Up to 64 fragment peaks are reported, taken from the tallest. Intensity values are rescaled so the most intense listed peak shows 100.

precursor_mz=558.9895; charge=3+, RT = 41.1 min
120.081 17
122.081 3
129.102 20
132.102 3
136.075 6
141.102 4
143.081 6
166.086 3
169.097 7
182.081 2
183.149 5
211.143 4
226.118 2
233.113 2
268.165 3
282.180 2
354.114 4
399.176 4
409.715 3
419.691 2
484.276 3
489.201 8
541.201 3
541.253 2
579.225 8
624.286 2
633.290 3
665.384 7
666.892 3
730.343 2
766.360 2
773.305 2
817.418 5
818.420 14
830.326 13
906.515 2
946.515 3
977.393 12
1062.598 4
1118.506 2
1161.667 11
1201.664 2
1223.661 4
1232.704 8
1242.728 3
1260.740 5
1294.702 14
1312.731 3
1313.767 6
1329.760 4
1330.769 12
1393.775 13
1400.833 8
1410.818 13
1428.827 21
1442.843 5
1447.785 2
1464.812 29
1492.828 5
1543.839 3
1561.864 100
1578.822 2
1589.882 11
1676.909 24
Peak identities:
233.113	y2
1223.661	y10
1294.702	y11
1393.775	y12
1464.812	y13
1561.864	y14
211.143	b2
282.180	b3
1442.843	b13
1447.785	y13-NH3
183.149	a2
268.165	PAV internal
136.075	Y immonium
Suggested sequence: LPAVASKRYLTNKVD (prob. 90%)
Modified residues: none
Calculated mass: 1673.9465 Da
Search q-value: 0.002
Protein: Phosphoribosylformylglycinamidine synthase (PFAS, O15067)
Location: 671-685
Measured neutral mass: 1673.947 Da

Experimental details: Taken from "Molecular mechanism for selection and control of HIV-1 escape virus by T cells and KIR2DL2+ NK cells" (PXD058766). The study covers Homo sapiens and Human immunodeficiency virus 1. Experimental condition: strain: CD4.221-C*12:02; material: B lymphoblastoid cells; treatment: HIV-1 NL4-3 infection; genotype: virus wild type; time: 3 days post infection; extract: HLA class I peptides (W6/32 immunoprecipitation); fraction: even fraction pool. The peptides under study were measured in the absence of a protease digestion step. The peptides were measured on Q Exactive HF.